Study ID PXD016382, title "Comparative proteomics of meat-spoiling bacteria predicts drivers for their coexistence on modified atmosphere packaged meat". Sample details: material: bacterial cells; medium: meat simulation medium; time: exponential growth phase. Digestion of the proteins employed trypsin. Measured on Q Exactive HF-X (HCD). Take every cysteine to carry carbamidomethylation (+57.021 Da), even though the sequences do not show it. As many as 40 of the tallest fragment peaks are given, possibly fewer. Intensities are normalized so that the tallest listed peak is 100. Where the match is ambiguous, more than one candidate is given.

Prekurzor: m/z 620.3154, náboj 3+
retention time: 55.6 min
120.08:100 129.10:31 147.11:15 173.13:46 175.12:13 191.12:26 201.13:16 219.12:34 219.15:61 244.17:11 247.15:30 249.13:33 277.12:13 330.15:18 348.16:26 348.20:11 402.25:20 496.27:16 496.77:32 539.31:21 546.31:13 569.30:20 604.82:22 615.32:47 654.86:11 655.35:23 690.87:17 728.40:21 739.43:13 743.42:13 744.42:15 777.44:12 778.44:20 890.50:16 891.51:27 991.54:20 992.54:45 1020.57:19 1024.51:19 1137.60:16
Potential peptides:
1. EFAMATALN(-nh3)GMSLHGGLR (70%)
Precursor neutral mass: 1857.924 Da
Interpreted peaks: 175.12 y1; 402.25 y4; 539.31 y5; 739.43 y7; 1024.51 y10; 1137.60 y11; 569.30 y11(2+); 604.82 y12(2+); 655.35 y13(2+); 690.87 y14(2+); 277.12 b2; 348.16 b3; 330.15 b3-H2O; 249.13 a2; 120.08 Imm-F